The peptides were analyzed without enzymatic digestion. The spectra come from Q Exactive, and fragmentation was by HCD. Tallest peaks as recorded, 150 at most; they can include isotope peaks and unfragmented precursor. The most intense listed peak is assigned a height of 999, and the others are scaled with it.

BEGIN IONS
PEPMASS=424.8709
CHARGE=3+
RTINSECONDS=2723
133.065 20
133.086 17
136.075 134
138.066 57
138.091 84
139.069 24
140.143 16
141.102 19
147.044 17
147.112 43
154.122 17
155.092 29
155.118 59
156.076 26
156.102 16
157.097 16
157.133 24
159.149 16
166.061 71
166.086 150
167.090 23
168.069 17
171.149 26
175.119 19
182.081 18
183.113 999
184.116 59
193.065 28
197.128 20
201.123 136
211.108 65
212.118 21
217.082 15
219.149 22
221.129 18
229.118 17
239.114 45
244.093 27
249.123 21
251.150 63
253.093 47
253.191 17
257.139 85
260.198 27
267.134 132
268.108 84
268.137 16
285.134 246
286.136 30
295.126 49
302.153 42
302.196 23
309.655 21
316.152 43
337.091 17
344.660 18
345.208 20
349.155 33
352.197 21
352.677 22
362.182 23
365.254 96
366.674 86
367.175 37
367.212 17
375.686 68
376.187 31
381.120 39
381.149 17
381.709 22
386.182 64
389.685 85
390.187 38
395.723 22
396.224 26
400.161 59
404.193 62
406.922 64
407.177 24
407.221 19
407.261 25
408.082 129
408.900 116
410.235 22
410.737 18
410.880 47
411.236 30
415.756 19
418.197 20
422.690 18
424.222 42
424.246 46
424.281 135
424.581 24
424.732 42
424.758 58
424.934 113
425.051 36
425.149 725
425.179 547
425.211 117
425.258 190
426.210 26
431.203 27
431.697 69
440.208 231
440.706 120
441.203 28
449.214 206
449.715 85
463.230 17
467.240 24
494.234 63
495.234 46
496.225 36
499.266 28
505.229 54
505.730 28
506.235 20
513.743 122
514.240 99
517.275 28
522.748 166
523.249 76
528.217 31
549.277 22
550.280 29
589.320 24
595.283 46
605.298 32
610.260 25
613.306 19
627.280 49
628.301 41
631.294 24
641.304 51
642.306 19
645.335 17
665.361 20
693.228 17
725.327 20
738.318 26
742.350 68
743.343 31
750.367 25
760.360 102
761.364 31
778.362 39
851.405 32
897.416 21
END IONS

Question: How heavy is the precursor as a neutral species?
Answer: 1271.591 Da, from (m/z − 1.00728) × 3.

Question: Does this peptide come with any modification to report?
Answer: No modifications to list.

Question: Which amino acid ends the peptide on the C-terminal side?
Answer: F, that is, phenylalanine.

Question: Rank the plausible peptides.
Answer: EVFHDQLHTF (99%)

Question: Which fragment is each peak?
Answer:
m/z 166.09: y1 +F
m/z 267.13: y2 +T
m/z 404.19: y3 +H
m/z 517.28: y4 +L
m/z 645.34: y5 +Q
m/z 760.36: y6 +D
m/z 897.42: y7 +H
m/z 449.21: y7^2+
m/z 522.75: y8^2+ +F
m/z 229.12: b2 +EV
m/z 249.12: y2-H2O
m/z 386.18: y3-H2O
m/z 499.27: y4-H2O
m/z 742.35: y6-H2O
m/z 440.21: y7-H2O^2+
m/z 513.74: y8-H2O^2+
m/z 211.11: b2-H2O
m/z 610.26: b5-H2O
m/z 738.32: b6-H2O
m/z 851.41: b7-H2O
m/z 201.12: a2
m/z 352.20: int. LHT
m/z 381.15: int. HDQ
m/z 400.16: int. FHD
m/z 494.23: int. HDQL
m/z 528.22: int. FHDQ
m/z 167.09: y1 isotope
m/z 268.14: y2 isotope
m/z 440.71: y7-H2O^2+ isotope
m/z 449.72: y7^2+ isotope
m/z 514.24: y8-H2O^2+ isotope
m/z 523.25: y8^2+ isotope
m/z 761.36: y6 isotope

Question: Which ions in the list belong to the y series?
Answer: y1, y2, y3, y4, y5, y6, y7 and y8.

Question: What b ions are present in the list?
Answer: b2.

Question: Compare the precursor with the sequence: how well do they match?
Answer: theoretical_mz=424.8718; error=-2.1 ppm.

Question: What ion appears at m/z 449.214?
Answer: m/z 449.214 = y7^2+; the last 7 residues (HDQLHTF), charge 2+.